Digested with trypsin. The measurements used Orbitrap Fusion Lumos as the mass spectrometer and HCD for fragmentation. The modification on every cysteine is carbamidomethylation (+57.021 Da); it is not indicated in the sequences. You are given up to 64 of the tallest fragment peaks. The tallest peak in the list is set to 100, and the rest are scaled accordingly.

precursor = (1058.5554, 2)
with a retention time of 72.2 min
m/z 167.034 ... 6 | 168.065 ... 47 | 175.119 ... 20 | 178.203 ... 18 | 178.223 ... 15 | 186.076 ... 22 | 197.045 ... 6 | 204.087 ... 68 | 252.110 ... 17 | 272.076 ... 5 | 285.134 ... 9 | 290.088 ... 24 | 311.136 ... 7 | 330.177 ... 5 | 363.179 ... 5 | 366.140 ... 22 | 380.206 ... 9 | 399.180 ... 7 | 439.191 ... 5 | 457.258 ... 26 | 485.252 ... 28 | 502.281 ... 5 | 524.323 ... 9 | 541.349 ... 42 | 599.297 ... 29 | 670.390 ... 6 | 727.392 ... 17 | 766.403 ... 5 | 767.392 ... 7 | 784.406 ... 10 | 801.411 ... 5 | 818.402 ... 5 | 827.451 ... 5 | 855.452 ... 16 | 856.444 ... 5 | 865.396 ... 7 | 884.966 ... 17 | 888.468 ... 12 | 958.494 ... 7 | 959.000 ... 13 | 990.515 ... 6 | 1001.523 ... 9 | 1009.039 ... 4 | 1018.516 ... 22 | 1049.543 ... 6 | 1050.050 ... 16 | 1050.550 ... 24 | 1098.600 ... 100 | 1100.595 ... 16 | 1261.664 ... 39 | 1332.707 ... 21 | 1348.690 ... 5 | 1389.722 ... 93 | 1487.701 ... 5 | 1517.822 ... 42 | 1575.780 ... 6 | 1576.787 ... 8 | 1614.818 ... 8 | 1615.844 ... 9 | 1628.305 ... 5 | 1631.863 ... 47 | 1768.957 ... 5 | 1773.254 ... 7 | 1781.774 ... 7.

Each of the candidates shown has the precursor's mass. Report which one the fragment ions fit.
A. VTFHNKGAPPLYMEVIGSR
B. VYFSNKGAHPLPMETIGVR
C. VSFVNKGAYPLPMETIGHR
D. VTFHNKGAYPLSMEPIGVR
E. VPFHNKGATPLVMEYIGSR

Option D. b and y ions with a match: 15 for A, 2 for B, 3 for C, 20 for D and 3 for E.

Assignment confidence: 0.99
Peak assignments: 1098.60 -> y10; 1389.72 -> y13; 1631.86 -> y15; 1517.82 -> y14; 541.35 -> y5; 1261.66 -> y11; 599.30 -> b5; 485.25 -> b4; 457.26 -> a4; 1050.55 -> prec-17^2+ M+1; 1018.52 -> b9; 1332.71 -> y12; 175.12 -> y1; 884.97 -> y16^2+; 727.39 -> b6; 252.11 -> HN internal; 1050.05 -> prec-17^2+; 855.45 -> b8; 959.00 -> y17^2+ M+1; 888.47 -> y8; 784.41 -> b7; 380.21 -> HNK internal; 524.32 -> y5-17; 285.13 -> FH internal; 1576.79 -> b14 M+1; 1614.82 -> y15-17; 958.49 -> y17^2+; 767.39 -> b7-17; 399.18 -> FHN internal; 1049.54 -> prec-18^2+; 1575.78 -> b14; 990.52 -> a9; 670.39 -> y6; 766.40 -> b7-18; 827.45 -> a8; 330.18 -> b3-18; 1009.04 -> y18^2+